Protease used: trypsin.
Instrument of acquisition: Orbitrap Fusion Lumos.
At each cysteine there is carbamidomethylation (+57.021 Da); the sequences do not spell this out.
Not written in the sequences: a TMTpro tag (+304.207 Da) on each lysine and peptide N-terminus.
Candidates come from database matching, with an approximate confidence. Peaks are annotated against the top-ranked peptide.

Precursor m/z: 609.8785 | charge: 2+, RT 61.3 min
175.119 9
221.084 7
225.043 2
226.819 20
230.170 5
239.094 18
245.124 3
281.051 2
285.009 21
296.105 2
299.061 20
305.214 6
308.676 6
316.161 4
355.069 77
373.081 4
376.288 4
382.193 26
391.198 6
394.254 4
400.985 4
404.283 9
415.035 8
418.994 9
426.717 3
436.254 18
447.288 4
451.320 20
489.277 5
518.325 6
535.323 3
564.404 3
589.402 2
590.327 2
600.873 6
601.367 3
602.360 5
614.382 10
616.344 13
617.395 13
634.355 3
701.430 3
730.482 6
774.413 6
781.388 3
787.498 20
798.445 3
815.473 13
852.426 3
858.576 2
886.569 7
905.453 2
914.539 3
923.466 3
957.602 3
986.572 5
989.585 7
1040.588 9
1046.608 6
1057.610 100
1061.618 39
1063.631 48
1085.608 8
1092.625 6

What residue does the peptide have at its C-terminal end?
Arginine, R.

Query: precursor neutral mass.
Subtract 1.00728 from the m/z and multiply the result by 2: 1217.742 Da.

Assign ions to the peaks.
175.119 y1, 489.277 y5, 602.360 y6, 701.430 y7, 815.473 y8, 404.283 b1, 518.325 b2, 617.395 b3, 730.482 b4, 787.498 b5, 886.569 b6, 957.602 b7, 245.124 y2-17, 316.161 y3-17, 798.445 y8-17, 376.288 a1, 589.402 a3, 858.576 a6, 600.873 parent-18^2, 601.367 parent-17^2, 305.214 whole tag

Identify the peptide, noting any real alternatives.
  VNVLGVASR | 99%
Likely interfering peptide: MPTM[+15.9949]AAMCYK/3 at m/z 609.97, with 451.320 y1, 614.382 y2, 634.355 b3, 774.413 y3, 781.388 b4, 852.426 b5, 905.453 y4, 923.466 b6